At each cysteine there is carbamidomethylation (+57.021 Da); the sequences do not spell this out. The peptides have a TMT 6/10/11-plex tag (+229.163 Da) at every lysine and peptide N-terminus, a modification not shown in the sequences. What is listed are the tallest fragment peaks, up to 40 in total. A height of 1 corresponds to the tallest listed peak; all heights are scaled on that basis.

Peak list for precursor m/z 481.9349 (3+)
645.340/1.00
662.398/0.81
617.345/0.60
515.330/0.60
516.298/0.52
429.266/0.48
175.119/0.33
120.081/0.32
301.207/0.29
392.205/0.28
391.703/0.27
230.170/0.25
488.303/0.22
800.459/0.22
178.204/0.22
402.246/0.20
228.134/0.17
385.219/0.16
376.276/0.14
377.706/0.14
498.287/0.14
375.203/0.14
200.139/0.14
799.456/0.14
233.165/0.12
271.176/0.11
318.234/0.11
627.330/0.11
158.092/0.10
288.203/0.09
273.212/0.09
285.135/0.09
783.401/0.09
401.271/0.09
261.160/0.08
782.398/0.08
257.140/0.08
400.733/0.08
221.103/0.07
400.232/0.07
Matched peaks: y1 +R 175.119, y2 +L 288.203, y3 +N 402.246, y4 +I 515.330, y5 +F 662.398, y6 +H 799.456, y6++ 400.232, b1 +A 301.207, b2 +Q 429.266, b3 +S 516.298, b4 +E 645.340, b5 +H 782.398, b5++ 391.703, y1-NH3 158.092, y2-NH3 271.176, y3-NH3 385.219, b3-H2O 498.287, b4-H2O 627.330, a1 273.212, a2 401.271, a3 488.303, a4 617.345, internal-IN-CO 200.139, internal-IN 228.134, internal-FI-CO 233.165, internal-HF-CO 257.140, internal-FI 261.160, internal-HF 285.135, internal-FIN 375.203, imm F 120.081, cleaved tag 230.170
Top hit: AQSEHFINLR
Assignment confidence: very high
Theoretical neutral mass: 1442.7833 Da; Intensity explained: 85%; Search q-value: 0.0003; Organism: Mus musculus; Observed mass: 1442.783 Da

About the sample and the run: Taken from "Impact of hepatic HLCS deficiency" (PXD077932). Biological source: Mus musculus. Sample conditions: run type: fraction series; material: liver; genotype: Hlcs floxed; time: 24 h fasted; tmt mix: eGFP-injected control and iCre-injected Hlcs liver knockout; fraction: 14. Digestion enzyme: trypsin. The measurements used Orbitrap Fusion Lumos as the mass spectrometer and HCD for fragmentation.